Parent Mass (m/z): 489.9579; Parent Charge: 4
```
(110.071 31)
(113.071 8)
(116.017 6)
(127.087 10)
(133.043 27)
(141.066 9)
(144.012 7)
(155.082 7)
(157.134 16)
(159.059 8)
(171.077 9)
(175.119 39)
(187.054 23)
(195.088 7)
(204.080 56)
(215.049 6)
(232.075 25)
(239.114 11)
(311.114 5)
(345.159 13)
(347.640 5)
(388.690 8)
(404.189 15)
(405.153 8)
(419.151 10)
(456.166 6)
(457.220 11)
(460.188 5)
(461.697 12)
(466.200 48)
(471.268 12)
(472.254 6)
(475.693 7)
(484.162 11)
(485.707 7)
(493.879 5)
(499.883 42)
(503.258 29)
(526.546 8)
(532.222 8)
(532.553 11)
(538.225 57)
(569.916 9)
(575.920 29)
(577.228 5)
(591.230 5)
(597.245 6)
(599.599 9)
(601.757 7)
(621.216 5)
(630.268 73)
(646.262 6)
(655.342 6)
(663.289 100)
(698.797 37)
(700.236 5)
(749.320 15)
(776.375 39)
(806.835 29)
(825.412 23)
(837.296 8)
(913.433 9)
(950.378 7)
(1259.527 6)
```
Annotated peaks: imm H 110.071, a1 133.043, y1 175.119, internal-HG 195.088, a2 204.080, b2 232.075, internal-TH 239.114, b3 345.159, y6^2 388.690, y3 404.189, internal-THGC[+57.0215] 456.166, y7^2 457.220, b4 460.188, y11^3 466.200, internal-HGC[+57.0215]E 484.162, precursor-NH3^4 485.707, y12^3 499.883, y4 503.258, y13^3 538.225, y14^3 575.920, b10^2 591.230, y15^3 599.599, y9^2 601.757, y10^2 630.268, y5-NH3 646.262, y5 663.289, y11^2 698.797, y12^2 749.320, y6 776.375, y13^2 806.835, y7 913.433, y10 1259.527
Putative IDs:
  C[+57.0215]ALN[+0.9840]THGC[+57.0215]EHIC[+57.0215]VNDR: 99%
Modifications: carbamidomethylation on C1, deamidation on N4, carbamidomethylation on C8 and carbamidomethylation on C12 | Monoisotopic mass: 1955.8037 Da | Precursor mass error: -0.6 ppm | Matched intensity: 74% | Bond coverage: 13 of 15 | Taxon: Homo sapiens | Order not fixed by the main ion series: C8-E9, N14-D15

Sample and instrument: Organism(s): Homo sapiens. Protease: trypsin. Instrument used: Orbitrap Fusion Lumos. Fragmentation used: HCD.